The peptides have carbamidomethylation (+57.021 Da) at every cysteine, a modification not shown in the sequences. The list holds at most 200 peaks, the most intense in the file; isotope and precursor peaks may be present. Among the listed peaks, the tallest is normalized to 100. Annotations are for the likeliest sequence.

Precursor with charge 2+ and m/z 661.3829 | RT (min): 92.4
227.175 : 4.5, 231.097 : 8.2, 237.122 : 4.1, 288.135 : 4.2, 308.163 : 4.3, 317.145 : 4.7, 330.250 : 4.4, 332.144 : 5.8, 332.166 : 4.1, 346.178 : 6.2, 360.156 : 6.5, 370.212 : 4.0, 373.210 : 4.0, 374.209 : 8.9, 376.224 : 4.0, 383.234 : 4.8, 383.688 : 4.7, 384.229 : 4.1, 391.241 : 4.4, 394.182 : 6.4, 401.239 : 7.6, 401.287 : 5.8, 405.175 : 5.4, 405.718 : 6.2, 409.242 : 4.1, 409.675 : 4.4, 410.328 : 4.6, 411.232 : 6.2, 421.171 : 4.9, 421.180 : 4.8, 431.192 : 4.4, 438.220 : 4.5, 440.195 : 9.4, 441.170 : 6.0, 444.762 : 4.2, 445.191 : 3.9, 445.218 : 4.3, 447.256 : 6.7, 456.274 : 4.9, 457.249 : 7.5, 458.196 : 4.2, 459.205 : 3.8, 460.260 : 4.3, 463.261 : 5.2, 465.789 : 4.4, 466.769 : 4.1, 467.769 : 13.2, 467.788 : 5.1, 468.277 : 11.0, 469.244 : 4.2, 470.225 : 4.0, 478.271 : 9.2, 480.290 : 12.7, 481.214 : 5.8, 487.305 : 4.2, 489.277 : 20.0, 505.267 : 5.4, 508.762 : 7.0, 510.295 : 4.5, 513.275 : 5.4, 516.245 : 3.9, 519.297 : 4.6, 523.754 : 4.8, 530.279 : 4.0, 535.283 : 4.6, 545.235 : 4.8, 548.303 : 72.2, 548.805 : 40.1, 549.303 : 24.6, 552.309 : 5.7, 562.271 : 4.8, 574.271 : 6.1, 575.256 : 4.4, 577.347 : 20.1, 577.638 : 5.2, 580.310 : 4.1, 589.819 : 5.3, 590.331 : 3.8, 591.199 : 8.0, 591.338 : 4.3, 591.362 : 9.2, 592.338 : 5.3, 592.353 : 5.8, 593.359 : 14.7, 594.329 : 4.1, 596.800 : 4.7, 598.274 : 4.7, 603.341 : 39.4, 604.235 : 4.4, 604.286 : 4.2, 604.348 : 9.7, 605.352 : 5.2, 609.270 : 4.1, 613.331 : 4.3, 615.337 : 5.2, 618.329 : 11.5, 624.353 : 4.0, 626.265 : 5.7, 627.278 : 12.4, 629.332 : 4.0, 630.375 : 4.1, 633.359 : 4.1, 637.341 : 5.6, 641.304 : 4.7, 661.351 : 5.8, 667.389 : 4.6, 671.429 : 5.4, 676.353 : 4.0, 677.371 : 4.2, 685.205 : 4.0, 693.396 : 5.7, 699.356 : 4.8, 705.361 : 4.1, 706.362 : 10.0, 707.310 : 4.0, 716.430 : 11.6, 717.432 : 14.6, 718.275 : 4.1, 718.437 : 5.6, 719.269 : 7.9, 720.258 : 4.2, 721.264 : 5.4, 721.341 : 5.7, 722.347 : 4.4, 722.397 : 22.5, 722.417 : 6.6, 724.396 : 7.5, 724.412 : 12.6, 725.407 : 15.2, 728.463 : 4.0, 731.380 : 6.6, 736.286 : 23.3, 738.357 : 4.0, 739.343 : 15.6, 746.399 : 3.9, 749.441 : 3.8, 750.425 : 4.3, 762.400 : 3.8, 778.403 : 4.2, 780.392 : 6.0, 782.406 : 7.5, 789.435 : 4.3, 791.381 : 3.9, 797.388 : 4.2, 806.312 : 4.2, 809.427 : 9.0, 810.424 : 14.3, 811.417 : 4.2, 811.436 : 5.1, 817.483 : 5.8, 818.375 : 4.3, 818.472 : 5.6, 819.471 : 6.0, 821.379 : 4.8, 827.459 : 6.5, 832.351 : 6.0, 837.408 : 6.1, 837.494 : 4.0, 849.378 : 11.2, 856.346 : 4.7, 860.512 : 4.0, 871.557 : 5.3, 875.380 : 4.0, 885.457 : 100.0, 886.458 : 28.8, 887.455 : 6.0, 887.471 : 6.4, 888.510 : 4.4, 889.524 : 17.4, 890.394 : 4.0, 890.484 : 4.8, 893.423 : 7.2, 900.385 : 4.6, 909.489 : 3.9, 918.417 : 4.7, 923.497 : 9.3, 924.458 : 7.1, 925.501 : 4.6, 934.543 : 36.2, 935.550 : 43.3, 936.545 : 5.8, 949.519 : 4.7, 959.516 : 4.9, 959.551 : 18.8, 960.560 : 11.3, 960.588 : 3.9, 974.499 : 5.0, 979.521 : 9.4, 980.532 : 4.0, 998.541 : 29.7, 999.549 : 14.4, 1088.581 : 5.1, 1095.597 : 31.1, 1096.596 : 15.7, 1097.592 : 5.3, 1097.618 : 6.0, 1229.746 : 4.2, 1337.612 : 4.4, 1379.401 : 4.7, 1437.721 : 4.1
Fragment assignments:
- 391.24: y3 +MIK
- 478.27: y4 +S
- 591.36: y5 +L
- 722.40: y6 +M
- 885.46: y7 +Y
- 998.54: y8 +L
- 1095.60: y9 +P
- 548.30: y9++
- 227.18: b2 +LI
- 374.21: y3-NH3
- 460.26: y4-H2O
- 332.17: MLS internal
- 548.81: y9++ 13C
- 549.30: y9++ 13C2
- 886.46: y7 13C
- 887.46: y7 13C2
- 999.55: y8 13C
- 1096.60: y9 13C
- 1097.59: y9 13C2
Hits:
  LIPLYMLSMIK (medium, 65%)
  LLPLYMLSMIK (very low, 30%)

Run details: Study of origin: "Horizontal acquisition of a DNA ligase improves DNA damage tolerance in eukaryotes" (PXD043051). The origin of the sample is Adineta vaga. Sample conditions: material: whole animal soluble protein extract. Proteins were digested with trypsin. Spectrometer: timsTOF Pro.